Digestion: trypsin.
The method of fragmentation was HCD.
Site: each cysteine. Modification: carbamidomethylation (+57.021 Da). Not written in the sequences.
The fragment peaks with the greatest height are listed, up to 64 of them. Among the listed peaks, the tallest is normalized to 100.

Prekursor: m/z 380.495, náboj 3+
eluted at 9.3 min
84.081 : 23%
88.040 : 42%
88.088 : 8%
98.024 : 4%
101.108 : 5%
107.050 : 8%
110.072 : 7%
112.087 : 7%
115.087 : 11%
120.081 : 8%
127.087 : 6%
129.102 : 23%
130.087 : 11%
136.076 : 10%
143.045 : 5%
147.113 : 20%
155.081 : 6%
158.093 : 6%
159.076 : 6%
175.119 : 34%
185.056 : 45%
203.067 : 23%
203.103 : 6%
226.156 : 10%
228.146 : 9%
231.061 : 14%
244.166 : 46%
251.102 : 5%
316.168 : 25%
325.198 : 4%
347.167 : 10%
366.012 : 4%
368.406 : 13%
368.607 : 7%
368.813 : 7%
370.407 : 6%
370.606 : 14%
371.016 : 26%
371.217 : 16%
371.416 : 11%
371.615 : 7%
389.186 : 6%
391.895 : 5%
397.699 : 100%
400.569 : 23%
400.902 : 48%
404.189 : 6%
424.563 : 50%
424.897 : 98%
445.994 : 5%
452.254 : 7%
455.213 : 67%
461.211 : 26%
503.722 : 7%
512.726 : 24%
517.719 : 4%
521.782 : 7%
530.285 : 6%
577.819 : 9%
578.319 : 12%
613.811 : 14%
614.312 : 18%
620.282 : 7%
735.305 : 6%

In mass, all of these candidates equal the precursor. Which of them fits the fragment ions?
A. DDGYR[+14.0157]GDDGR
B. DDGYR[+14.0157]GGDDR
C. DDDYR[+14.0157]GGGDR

Candidate C: DDDYR[+14.0157]GGGDR. Ion matches (b and y): 5 for A, 5 for B and 9 for C.

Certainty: 99%
Marked peaks: 88.040 a1, 112.087 immonium R-NH3, 136.076 immonium Y, 158.093 y1-NH3, 175.119 y1, 203.067 a2, 231.061 b2, 316.168 y6++, 347.167 y3, 389.186 y7-NH3++, 397.699 y7++, 404.189 y4, 455.213 y8++, 461.211 y5, 503.722 y9-H2O++, 512.726 y9++